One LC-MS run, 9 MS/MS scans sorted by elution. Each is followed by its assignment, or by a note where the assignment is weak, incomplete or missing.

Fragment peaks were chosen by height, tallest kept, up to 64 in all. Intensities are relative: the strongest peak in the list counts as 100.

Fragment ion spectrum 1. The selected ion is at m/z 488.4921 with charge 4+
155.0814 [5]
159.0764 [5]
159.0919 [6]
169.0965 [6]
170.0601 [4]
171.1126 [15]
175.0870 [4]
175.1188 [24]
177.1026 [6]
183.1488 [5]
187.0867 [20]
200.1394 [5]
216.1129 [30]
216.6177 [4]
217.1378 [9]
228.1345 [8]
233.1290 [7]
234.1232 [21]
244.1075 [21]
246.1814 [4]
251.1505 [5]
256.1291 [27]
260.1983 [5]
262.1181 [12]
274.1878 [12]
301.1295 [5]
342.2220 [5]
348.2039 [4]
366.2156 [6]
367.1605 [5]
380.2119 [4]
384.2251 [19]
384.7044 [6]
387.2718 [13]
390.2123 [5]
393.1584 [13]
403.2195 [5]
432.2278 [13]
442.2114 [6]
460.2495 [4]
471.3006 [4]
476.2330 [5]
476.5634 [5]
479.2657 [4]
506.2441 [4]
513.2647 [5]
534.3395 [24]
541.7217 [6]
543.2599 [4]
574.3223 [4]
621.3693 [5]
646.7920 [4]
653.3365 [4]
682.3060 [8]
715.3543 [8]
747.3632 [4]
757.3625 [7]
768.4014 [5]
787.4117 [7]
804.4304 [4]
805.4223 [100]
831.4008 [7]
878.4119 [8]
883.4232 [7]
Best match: GWAPLHYAATN[+0.9840]GHNDVVK
Conf.: favoured, 70%
Lower-ranked matches: none in contention
Measured neutral mass: 1949.939 Da
Matched peaks: 216.1129 a2; 244.1075 b2; 883.4232 y8; 159.0919 W immonium; 384.7044 y7++; 442.2114 y8++; 476.5634 y13+++ iso1; 476.2330 y13+++; 768.4014 y7; 574.3223 y5; 246.1814 y2

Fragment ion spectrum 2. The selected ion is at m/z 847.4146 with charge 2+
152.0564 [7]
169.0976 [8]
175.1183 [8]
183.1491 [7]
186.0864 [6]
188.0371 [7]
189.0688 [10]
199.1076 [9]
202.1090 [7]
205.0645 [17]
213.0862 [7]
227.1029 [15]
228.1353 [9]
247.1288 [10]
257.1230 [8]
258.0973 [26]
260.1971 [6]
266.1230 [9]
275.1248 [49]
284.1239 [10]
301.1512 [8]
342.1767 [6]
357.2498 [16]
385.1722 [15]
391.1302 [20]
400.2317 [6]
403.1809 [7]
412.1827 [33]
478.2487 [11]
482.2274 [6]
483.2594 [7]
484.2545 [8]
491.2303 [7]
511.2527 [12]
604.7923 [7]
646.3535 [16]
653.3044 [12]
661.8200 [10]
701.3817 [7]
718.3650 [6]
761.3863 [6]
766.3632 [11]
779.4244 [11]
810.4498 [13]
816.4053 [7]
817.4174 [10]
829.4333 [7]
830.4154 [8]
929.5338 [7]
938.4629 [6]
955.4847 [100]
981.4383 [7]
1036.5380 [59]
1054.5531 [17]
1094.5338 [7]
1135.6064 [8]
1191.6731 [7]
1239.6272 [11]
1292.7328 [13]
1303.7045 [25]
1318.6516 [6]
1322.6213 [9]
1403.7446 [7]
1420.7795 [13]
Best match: M[+15.9949]DQPAVPEPEALPAGR
Conf.: probable, 85%
Lower-ranked matches: none in contention
Precursor error: +0.3 ppm | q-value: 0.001 | Organism: Cupriavidus metallidurans | Measured neutral mass: 1692.815 Da
Matched peaks: 1036.5380 y10; 1303.7045 y13; 391.1302 b3; 810.4498 y8; 1135.6064 y11; 175.1183 y1; 981.4383 b9; 400.2317 y4

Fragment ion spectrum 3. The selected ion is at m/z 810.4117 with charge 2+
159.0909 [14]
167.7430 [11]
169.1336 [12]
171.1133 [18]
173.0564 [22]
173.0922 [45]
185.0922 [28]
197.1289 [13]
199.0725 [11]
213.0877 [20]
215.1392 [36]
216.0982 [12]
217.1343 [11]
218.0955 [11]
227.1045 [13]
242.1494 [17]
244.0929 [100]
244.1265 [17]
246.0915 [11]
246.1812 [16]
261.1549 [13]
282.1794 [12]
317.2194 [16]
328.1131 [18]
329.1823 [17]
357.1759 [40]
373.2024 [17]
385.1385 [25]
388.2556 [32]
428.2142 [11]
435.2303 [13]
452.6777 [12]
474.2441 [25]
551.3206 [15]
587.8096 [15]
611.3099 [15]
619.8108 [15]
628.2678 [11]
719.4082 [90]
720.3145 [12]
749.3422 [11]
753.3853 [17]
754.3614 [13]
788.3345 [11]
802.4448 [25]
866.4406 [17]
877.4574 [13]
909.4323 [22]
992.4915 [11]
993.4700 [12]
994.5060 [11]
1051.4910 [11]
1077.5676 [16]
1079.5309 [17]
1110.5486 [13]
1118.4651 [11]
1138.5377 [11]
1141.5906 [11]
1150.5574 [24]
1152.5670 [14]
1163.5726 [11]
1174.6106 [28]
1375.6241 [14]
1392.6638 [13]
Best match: DGAILASN[+0.9840]TSTLDVNK
Conf.: secure, 98%
Lower-ranked matches: none in contention
Precursor error: +2.4 ppm | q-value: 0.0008 | Organism: Cupriavidus metallidurans | Measured neutral mass: 1618.809 Da
Matched peaks: 244.0929 b3; 357.1759 b4; 1150.5574 y11; 173.0564 b2; 1079.5309 y10; 242.1494 internal GAI; 329.1823 a4; 244.1265 y2-NH3; 877.4574 y8; 261.1549 y2; 216.0982 a3; 992.4915 y9

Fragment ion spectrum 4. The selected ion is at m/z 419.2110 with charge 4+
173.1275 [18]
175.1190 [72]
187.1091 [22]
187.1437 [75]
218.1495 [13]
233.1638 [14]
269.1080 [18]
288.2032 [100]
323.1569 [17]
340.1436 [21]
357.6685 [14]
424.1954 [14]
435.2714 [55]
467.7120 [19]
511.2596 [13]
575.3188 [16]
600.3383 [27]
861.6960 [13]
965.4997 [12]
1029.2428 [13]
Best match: AMHAELGHSFGTFIR
Conf.: secure, 99%
Lower-ranked matches: none in contention
Precursor error: +0.3 ppm | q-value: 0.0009 | Organism: Cupriavidus metallidurans | Measured neutral mass: 1672.815 Da
Matched peaks: 288.2032 y2; 175.1190 y1; 435.2714 y3; 340.1436 b3; 467.7120 b9++; 269.1080 internal MH; 424.1954 b8++; 511.2596 y9++

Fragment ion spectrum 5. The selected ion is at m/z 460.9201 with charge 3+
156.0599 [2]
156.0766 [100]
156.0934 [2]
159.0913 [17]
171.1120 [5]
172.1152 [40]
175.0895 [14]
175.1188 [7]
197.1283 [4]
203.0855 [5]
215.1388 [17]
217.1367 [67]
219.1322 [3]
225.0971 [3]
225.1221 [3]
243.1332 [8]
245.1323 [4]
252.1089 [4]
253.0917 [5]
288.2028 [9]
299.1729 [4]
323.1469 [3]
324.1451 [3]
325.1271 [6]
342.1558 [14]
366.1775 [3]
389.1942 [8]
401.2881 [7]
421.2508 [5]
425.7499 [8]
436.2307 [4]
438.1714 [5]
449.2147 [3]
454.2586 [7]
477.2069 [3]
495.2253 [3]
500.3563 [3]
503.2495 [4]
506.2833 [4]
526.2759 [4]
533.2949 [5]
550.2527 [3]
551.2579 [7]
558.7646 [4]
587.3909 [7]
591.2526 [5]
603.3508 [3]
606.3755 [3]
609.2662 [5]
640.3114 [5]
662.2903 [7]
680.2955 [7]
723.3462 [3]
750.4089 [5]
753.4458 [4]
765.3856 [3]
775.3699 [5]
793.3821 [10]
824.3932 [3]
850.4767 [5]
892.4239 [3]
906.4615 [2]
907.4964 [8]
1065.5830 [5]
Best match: AMIGTGPFK[+57.0215]FVR
Conf.: uncertain, 40%
Lower-ranked matches: none in contention
Measured neutral mass: 1379.738 Da
Matched peaks: 175.0895 a2; 425.7499 y6++; 454.2586 y7++; 175.1188 y1; 421.2508 y3; 533.2949 y9++; 775.3699 b8; 203.0855 b2; 1065.5830 y9; 850.4767 y6; 753.4458 y5; 606.3755 y4

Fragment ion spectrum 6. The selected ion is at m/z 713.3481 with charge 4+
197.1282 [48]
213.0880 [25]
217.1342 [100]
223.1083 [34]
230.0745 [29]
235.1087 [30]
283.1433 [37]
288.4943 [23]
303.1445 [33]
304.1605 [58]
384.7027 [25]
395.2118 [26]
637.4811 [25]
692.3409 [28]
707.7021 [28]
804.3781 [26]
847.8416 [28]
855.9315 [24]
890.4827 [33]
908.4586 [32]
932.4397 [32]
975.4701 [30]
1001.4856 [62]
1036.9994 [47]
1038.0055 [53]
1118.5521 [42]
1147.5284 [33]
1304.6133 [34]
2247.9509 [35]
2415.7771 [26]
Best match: VGDPVFYAGSITRPGAN[+0.9840]SEYHLVDER
Conf.: uncertain, 50%
Lower-ranked matches: none in contention
Measured neutral mass: 2849.363 Da
Matched peaks: 1001.4856 y18++; 304.1605 y2; 1036.9994 y19++; 1147.5284 y9; 384.7027 y6++

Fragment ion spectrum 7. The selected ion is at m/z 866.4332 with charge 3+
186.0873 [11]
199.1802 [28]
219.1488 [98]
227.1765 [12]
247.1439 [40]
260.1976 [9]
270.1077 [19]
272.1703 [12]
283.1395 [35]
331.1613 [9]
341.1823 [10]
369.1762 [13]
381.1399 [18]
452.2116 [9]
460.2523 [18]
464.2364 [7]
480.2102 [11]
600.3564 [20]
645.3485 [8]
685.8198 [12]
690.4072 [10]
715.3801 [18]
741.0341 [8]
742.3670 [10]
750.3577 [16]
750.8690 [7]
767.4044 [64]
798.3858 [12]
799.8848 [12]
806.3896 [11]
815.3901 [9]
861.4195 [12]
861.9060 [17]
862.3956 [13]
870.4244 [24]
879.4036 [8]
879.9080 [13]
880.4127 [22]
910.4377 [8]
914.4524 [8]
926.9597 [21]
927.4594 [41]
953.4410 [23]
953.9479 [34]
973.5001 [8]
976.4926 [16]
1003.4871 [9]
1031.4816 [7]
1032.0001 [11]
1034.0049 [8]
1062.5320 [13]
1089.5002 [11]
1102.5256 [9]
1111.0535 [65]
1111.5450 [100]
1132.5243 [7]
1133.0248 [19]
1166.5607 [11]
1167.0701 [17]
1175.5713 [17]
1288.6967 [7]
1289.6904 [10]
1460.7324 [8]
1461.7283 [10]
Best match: FVEPGDVIQQLGEQEPDDATRPR selected as M+1
Conf.: probable, 90%
Lower-ranked matches: none in contention
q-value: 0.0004 | Organism: Cupriavidus metallidurans | Measured neutral mass: 2596.278 Da (M+1 peak)
Matched peaks: 219.1488 a2; 1111.0535 y20++; 927.4594 y8; 247.1439 b2; 870.4244 y15++; 926.9597 y16++; 600.3564 y5; 270.1077 internal PGD; 715.3801 y6; 861.9060 y15-NH3++; 1175.5713 y21++; 1167.0701 y21-NH3++; 976.4926 y17++; 369.1762 internal PGDV; 1062.5320 y19++; 272.1703 y2; 685.8198 y12++; 861.4195 y15-H2O++; 806.3896 y14++; 1166.5607 y10-H2O; 742.3670 y13++; 1102.5256 y20-NH3++; 910.4377 y8-NH3; 741.0341 y20+++; 1034.0049 y18++; 464.2364 y8++

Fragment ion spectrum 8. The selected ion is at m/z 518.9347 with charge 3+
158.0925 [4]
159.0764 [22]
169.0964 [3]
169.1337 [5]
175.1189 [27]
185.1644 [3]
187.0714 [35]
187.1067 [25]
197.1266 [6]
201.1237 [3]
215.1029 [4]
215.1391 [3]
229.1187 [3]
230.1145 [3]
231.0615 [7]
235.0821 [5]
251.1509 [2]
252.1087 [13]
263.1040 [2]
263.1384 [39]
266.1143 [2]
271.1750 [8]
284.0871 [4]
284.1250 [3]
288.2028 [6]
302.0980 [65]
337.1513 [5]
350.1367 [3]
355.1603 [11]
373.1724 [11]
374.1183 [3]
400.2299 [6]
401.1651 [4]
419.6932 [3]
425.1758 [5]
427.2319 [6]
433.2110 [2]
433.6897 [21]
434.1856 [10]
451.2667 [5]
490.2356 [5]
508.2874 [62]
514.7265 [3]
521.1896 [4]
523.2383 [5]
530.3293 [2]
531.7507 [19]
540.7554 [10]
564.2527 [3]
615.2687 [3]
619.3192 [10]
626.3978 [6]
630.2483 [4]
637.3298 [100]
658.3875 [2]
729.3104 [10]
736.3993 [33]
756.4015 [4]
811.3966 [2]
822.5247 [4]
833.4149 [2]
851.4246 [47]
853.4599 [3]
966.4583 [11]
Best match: NHC[+57.0215]AFVHLTLVPF
Conf.: secure, 99%
Lower-ranked matches: none in contention
Precursor error: +0.6 ppm | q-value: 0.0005 | Organism: Cupriavidus metallidurans | Measured neutral mass: 1553.782 Da
Matched peaks: 263.1384 y2; 433.6897 b7++; 531.7507 b9-H2O++; 252.1087 b2; 540.7554 b9++; 729.3104 b6; 235.0821 b2-NH3; 490.2356 b8++; 425.1758 b7-NH3++; 630.2483 b5

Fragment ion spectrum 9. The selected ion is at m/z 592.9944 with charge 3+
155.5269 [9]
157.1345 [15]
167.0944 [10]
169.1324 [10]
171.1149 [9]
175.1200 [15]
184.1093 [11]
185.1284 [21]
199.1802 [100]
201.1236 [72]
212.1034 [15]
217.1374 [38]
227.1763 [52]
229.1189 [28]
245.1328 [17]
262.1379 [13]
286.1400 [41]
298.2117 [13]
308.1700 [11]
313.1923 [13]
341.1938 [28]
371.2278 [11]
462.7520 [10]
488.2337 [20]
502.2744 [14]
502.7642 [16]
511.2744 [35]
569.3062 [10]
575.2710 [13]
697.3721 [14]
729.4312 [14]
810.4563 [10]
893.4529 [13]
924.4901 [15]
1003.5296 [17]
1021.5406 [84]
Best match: ILMLDGLPNLQDLH[+57.0215]K
Conf.: uncertain, 50%
Lower-ranked matches: ILMLDGLPNLQDLHK[+57.0215] (outside chance, 25%)
Localization is not certain.
Measured neutral mass: 1775.961 Da
Matched peaks, assuming the first: 199.1802 a2; 1021.5406 y8; 201.1236 internal LD-CO; 227.1763 b2; 286.1400 internal LDG; 217.1374 internal LM-CO; 511.2744 y8++; 229.1189 internal LD; 341.1938 y2; 245.1328 internal LM; 1003.5296 y8-H2O; 502.7642 y8-NH3++; 212.1034 internal PN; 924.4901 y7; 502.2744 y8-H2O++; 697.3721 y5; 308.1700 internal LH[+57.0215]; 184.1093 internal PN-CO; 569.3062 y4; 810.4563 y6; 462.7520 y7++; 171.1149 internal GL

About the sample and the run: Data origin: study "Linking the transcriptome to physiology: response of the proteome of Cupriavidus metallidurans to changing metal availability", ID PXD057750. Sample from Cupriavidus metallidurans CH34. The sample: medium: Tris-buffered mineral salt medium with sodium gluconate. The protein sample was treated with trypsin for digestion. Instrument used: Orbitrap Exploris 480. Fragmentation used: HCD.